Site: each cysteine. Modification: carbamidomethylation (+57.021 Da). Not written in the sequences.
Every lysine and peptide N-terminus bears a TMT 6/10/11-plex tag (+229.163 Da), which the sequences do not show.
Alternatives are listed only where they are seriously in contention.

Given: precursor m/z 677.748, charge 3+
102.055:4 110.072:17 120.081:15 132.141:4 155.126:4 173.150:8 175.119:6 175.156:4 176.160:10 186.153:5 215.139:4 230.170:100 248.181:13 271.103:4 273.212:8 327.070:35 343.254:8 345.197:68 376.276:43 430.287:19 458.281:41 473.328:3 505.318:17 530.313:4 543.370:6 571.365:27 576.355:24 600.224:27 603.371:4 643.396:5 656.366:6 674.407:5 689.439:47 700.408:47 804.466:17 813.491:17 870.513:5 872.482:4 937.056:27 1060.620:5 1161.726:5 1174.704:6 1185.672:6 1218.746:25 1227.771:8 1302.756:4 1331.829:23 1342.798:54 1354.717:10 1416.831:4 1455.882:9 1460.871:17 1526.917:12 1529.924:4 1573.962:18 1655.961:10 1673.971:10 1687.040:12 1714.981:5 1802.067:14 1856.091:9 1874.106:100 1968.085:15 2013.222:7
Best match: DIIEIGKDLAEK
ID confidence: almost certain
Mods: only the fixed ones
Monoisotopic mass: 2030.2232 Da
Explained intensity: 62%
Protein match: Arginine--tRNA ligase (argS, Q932F6)
Position in protein: 205-216
Precursor neutral mass: 2030.222 Da
Order taken from the database: none
Peak identities:
- 102.055: imm E
- 230.170: whole tag
- 345.197: b_1
- 376.276: y_1
- 430.287: a_2
- 458.281: b_2
- 505.318: y_2
- 530.313: internal GKD
- 543.370: a_3
- 571.365: b_3
- 576.355: y_3
- 643.396: internal IGKD
- 689.439: y_4
- 700.408: b_4
- 804.466: y_5
- 813.491: b_5
- 870.513: b_6
- 1161.726: y_6
- 1218.746: y_7
- 1227.771: b_7
- 1331.829: y_8
- 1342.798: b_8
- 1455.882: b_9
- 1460.871: y_9
- 1526.917: b_10
- 1573.962: y_10
- 1655.961: b_11
- 1687.040: y_11

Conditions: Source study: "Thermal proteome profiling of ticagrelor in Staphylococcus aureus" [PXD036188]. The biological material was derived from Staphylococcus aureus. Enzyme used for proteolysis: trypsin. Spectrometer: Q Exactive.